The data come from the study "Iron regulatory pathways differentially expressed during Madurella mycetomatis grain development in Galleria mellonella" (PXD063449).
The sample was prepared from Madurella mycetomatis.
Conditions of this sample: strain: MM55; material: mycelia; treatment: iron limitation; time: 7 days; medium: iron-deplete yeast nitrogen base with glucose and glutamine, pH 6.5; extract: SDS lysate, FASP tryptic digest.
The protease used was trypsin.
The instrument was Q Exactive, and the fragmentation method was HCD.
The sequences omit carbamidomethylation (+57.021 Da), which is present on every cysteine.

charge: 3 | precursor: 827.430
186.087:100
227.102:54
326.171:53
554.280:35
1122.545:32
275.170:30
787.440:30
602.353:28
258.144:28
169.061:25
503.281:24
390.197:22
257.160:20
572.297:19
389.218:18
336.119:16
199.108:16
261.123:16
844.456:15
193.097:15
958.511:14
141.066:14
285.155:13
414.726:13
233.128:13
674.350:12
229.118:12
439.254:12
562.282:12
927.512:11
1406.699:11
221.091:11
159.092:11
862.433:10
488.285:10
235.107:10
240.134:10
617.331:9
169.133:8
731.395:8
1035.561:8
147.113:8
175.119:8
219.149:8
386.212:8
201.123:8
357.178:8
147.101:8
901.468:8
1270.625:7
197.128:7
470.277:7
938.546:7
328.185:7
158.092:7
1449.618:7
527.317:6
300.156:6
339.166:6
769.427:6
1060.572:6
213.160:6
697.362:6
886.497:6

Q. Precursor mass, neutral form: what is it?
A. 2479.268 Da, i.e. (m/z − 1.00728) × 3.

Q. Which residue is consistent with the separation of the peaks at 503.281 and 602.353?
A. It works out to 99.072, which fits valine (V) (residue mass 99.068).

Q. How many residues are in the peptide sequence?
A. 22 residues long.

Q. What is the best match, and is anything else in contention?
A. ANVPYKVEGIGYDFVPEVLDQK (near certain, 99%)

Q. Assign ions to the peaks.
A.
y1 147.113
a2 158.092
b2-17 169.061
b2 186.087
a3 257.160
y2-17 258.144
y2 275.170
b3 285.155
EGI internal 300.156
VPE internal 326.171
b6-18^2+ 328.185
GYD internal 336.119
LDQ internal 357.178
PYK internal 389.218
y3 390.197
y7^2+ 414.726
PEVL internal 439.254
VPYK internal 488.285
y4 503.281
PEVLD internal 554.280
y5 602.353
PYKVE internal 617.331
PYKVEG internal 674.350
y6 731.395
b8 901.468
y8 927.512
b13 1406.699

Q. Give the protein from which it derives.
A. Cystathionine beta-synthase (MMYC01_203198, A0A175VUM0), residues 249 to 270.

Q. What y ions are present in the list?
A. y1, y2, y3, y4, y5, y6, y7 and y8.

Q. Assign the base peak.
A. m/z 186.087, ion b2, the first 2 residues (AN), charge 1+.